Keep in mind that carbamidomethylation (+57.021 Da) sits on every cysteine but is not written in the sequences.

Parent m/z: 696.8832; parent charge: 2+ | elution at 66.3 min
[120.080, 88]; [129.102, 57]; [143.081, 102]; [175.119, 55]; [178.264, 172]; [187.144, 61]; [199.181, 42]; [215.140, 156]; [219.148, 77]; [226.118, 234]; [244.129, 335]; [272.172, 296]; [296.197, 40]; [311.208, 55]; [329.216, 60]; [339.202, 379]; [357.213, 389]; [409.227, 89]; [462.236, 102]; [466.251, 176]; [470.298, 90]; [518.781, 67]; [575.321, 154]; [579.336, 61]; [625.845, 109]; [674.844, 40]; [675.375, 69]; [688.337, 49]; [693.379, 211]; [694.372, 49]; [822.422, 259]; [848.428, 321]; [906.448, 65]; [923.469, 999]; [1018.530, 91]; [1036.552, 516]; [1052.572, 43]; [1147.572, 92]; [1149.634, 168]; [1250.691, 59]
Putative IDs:
#1 [+43.0058]-VTLITENLGHPR: 85%
#2 something unlisted: 15%
Chemical formula: C60H101N19O19; Monoisotopic mass: 1391.7521 Da; Precursor error: -0.2 ppm; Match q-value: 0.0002; Precursor neutral mass: 1391.752 Da; Residues the ladder does not order: none
Assignments: 175.119 (y1); 272.172 (y2); 409.227 (y3); 466.251 (y4); 579.336 (y5); 693.379 (y6); 822.422 (y7); 923.469 (y8); 462.236 (y8(2+)); 1036.552 (y9); 518.781 (y9(2+)); 1149.634 (y10); 575.321 (y10(2+)); 1250.691 (y11); 625.845 (y11(2+)); 143.081 (b1); 244.129 (b2); 357.213 (b3); 470.298 (b4); 906.448 (y8-NH3); 226.118 (b2-H2O); 339.202 (b3-H2O); 329.216 (a3); 187.144 (int(TL-CO)); 215.140 (int(TL))

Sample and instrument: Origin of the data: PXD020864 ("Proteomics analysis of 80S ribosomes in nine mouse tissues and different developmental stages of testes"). Source species: Mus musculus. Experimental condition: material: kidney; time: adult; extract: 80S ribosome (monosome) proteins. Proteolysis was carried out with trypsin. Instrument: Orbitrap Fusion Lumos, HCD.